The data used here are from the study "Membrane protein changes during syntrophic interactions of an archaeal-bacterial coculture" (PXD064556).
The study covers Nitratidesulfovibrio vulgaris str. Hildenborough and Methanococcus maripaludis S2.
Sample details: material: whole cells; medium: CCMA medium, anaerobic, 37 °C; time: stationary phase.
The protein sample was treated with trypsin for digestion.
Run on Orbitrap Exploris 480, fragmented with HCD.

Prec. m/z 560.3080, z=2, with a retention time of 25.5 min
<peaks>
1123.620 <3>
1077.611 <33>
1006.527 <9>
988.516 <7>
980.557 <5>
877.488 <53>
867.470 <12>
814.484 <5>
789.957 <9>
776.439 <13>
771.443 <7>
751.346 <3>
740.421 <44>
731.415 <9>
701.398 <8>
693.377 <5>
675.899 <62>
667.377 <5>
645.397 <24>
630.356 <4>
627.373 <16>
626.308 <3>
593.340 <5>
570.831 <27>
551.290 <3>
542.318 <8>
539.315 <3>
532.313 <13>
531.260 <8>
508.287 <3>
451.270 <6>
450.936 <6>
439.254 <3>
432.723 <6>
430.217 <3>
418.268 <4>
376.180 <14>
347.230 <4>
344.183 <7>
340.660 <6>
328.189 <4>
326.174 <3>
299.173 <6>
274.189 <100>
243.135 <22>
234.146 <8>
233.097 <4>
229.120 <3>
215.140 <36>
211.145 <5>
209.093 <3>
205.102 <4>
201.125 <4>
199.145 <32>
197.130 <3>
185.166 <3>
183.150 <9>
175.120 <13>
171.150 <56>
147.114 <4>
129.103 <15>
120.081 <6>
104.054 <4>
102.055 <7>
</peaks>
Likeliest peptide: LETMINAISK (99%)
PTMs: none
Theoretical neutral mass: 1118.6005 Da
Cleavages seen: 9 of 9
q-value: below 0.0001
Source protein: ABC transporter ATP-binding protein (MMP1168, Q6LY25)
Neutral mass: 1118.601 Da
Residues the ladder does not order: none
Explained peaks:
* 102.055 = imm(E)
* 104.054 = imm(M)
* 129.103 = y1-H2O
* 147.114 = y1
* 215.140 = a2
* 234.146 = y2
* 243.135 = b2
* 299.173 = int. INA
* 326.174 = b3-H2O
* 344.183 = b3
* 347.230 = y3
* 418.268 = y4
* 430.217 = int. MINA
* 532.313 = y5
* 645.397 = y6
* 776.439 = y7
* 877.488 = y8
* 988.516 = y9-H2O
* 1006.527 = y9